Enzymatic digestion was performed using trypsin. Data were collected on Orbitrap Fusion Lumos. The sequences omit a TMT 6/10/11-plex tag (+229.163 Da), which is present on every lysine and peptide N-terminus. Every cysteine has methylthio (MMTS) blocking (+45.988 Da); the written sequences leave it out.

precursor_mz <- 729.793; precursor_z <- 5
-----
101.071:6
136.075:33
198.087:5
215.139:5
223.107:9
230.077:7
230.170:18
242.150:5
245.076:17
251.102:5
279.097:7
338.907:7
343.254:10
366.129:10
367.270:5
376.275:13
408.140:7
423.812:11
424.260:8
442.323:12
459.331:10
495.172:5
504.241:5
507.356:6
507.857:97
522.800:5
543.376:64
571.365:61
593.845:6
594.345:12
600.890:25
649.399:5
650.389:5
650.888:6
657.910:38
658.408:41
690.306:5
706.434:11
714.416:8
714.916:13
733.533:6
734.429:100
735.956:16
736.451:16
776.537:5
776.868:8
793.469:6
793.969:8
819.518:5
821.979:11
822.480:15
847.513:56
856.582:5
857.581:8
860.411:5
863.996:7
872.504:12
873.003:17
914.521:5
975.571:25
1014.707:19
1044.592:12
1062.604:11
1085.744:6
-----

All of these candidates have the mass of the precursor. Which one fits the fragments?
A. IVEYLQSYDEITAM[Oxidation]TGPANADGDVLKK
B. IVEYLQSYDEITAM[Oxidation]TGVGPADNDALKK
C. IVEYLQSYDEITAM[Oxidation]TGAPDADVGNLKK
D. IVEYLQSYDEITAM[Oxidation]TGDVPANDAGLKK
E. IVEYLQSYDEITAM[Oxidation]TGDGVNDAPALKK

IVEYLQSYDEITAM[Oxidation]TGDGVNDAPALKK, option E.

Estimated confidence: 0.99
Peaks accounted for: 101.071 = imm Q, 136.075 = imm Y, 215.139 = internal IT, 223.107 = internal SY-CO, 230.077 = internal ND, 230.170 = tag ion, 242.150 = internal LQ, 245.076 = internal DE, 251.102 = internal SY, 279.097 = internal YD, 338.907 = y(5)^3+, 343.254 = b(1), 366.129 = internal SYD, 367.270 = y(2)^2+, 376.275 = y(1), 408.140 = internal YDE, 423.812 = y(3)^2+, 442.323 = b(2), 459.331 = y(4)^2+, 495.172 = internal SYDE, 507.857 = y(5)^2+, 543.376 = y(6)^2+, 571.365 = b(3), 600.890 = y(7)^2+, 649.399 = y(8)-NH3^2+, 657.910 = y(8)^2+, 658.408 = y(8)^2+ M+1, 706.434 = a(4), 733.533 = y(2), 734.429 = b(4), 735.956 = y(10)^2+, 736.451 = y(10)^2+ M+1, 793.469 = y(11)^2+, 793.969 = y(11)^2+ M+1, 819.518 = a(5), 821.979 = y(12)^2+, 822.480 = y(12)^2+ M+1, 847.513 = b(5), 863.996 = y(13)-NH3^2+, 872.504 = y(13)^2+, 873.003 = y(13)^2+ M+1, 975.571 = b(6), 1014.707 = y(5), 1044.592 = b(7)-H2O, 1062.604 = b(7), 1085.744 = y(6)